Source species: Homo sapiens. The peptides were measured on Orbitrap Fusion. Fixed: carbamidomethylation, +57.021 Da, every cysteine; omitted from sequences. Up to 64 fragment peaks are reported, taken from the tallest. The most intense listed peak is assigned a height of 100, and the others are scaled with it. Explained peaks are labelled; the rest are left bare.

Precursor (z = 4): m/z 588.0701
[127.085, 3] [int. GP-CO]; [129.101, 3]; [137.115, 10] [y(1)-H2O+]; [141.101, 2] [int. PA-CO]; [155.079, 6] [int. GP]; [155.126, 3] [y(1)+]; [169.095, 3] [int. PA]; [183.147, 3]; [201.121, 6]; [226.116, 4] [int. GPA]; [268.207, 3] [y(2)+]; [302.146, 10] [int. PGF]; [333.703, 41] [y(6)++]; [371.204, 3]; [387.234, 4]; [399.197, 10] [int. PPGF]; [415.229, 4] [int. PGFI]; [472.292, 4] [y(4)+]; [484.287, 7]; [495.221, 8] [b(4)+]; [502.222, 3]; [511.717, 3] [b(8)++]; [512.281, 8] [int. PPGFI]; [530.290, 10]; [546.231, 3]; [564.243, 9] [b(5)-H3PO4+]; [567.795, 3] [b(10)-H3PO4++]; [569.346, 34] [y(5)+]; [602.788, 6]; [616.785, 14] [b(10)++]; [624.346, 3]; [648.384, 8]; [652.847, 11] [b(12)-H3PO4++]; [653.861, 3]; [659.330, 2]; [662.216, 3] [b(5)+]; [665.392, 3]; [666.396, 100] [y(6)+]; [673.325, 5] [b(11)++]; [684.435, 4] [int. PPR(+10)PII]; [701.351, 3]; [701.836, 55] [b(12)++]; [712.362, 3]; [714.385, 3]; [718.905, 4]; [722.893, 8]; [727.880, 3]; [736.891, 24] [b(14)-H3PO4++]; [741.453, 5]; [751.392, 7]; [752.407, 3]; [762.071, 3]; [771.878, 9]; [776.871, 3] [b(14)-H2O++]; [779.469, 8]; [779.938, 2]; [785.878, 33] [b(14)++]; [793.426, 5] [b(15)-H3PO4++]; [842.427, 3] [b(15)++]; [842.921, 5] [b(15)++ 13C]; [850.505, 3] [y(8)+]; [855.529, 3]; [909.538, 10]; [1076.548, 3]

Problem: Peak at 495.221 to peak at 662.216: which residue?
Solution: Measured gap 166.995 versus residue mass 166.998: a match to serine (S) with phosphorylation.

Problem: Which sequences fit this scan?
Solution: K(+8)QDDS(ph)PPR(+10)PIIGPALPPGFIK(+8), 99%

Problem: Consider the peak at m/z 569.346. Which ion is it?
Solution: The peak at m/z 569.346 comes from y(5)+, that is, the last 5 residues (PGFIK), charge 1+.

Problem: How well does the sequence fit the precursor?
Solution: The error is +0.4 ppm relative to the theoretical m/z of 588.0699.